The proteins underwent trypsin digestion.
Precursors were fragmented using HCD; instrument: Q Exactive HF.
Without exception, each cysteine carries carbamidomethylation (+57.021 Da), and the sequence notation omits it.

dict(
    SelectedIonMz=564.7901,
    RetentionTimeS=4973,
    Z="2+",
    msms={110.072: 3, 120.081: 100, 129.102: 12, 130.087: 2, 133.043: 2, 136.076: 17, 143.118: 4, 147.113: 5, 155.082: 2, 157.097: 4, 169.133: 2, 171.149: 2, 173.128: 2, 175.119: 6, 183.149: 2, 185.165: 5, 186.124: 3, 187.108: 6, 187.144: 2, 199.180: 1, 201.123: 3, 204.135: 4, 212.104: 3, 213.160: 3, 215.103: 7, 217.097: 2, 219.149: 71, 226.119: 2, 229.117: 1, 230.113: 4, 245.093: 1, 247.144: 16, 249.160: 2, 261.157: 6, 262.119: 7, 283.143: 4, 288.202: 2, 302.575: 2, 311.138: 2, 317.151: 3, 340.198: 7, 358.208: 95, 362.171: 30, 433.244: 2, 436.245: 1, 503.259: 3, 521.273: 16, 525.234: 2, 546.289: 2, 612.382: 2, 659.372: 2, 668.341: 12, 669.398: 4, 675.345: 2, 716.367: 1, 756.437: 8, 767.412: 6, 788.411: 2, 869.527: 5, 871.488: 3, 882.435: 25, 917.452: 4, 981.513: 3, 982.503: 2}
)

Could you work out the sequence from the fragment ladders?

The neutral mass calculated from the precursor m/z 564.7901 and charge 2+ is 1127.566 Da.

From a start of water plus a proton (19.018), the y ions read from the C-terminal end:
y1 147.113: +128.095 = K
y2 204.135: +57.022 = G
y3 261.157: +57.022 = G
y4 358.208: +97.051 = P
y5 521.273: +163.065 = Y
y6 668.341: +147.068 = F
y7 767.412: +99.071 = V
y8 882.435: +115.023 = D
y9 981.513: +99.078 = V
Spacing between the final y ion and MH+: 147.06 = F

b ladder (N-terminus first), start = proton (1.007):
b2 247.144: +246.137 = a gap that may be F + V (this step gives no order)
b3 362.171: +115.027 = D

Answer: the peptide is FVDVFYPGGK, with calculated mass 1127.565 Da.

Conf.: 99%
Labelled peaks:
120.081 → immonium F
129.102 → y1-H2O
130.087 → y1-NH3
136.076 → immonium Y
147.113 → y1
155.082 → internal PG
186.124 → y2-H2O
187.108 → y2-NH3
204.135 → y2
212.104 → internal PGG
215.103 → internal VD
219.149 → a2
247.144 → b2
261.157 → y3
283.143 → internal FY-CO
311.138 → internal FY
340.198 → y4-H2O
358.208 → y4
362.171 → b3
521.273 → y5
525.234 → internal DVFY
668.341 → y6
767.412 → y7
882.435 → y8
981.513 → y9